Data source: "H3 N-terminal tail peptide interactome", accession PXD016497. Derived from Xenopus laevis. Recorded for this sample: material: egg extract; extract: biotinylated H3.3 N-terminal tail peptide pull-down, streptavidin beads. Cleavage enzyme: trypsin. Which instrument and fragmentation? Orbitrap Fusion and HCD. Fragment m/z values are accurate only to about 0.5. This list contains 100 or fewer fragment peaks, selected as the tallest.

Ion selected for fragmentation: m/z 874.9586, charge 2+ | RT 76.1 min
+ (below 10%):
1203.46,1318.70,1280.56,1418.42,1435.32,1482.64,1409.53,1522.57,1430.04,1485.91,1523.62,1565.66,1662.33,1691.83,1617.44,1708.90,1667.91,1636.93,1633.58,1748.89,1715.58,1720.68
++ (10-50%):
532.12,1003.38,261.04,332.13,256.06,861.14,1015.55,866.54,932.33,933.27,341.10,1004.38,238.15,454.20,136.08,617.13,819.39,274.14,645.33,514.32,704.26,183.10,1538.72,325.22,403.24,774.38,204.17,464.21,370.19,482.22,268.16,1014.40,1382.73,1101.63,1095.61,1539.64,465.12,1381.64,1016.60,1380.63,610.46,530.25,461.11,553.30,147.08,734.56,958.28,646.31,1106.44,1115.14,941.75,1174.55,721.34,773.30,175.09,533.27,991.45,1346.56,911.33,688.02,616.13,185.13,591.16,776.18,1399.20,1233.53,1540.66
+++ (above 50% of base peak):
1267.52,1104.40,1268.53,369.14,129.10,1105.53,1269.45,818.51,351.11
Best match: LPGTIYTAASEIEAAGGK
Assignment confidence: 0.99
Molecular formula: C77H125N19O27
Mass error: +2.0 ppm
Backbone bonds with an ion: 15 of 17
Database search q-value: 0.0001
From protein: Hydroxysteroid dehydrogenase-like protein 2 (hsdl2, Q6PAY8)
Position in protein: 50-67
Precursor neutral mass: 1747.903 Da
Ion assignments: 147.08 [y_1]; 261.04 [y_3]; 332.13 [y_4]; 403.24 [y_5]; 532.12 [y_6]; 774.38 [y_8]; 861.14 [y_9]; 932.33 [y_10]; 1003.38 [y_11]; 1104.40 [y_12]; 1267.52 [y_13]; 1380.63 [y_14]; 1538.72 [y_16]; 818.51 [y_17++]; 268.16 [b_3]; 369.14 [b_4]; 482.22 [b_5]; 1346.56 [b_13]; 351.11 [b_4-H2O]; 464.21 [b_5-H2O]; 183.10 [a_2]; 341.10 [a_4]; 454.20 [a_5]; 645.33 [b_6 or y_7]; 136.08 [imm(Y)]; 370.19 [b_4 13C]; 533.27 [y_6 13C]; 1004.38 [y_11 13C]; 1105.53 [y_12 13C]; 1268.53 [y_13 13C]; 1381.64 [y_14 13C]; 1539.64 [y_16 13C]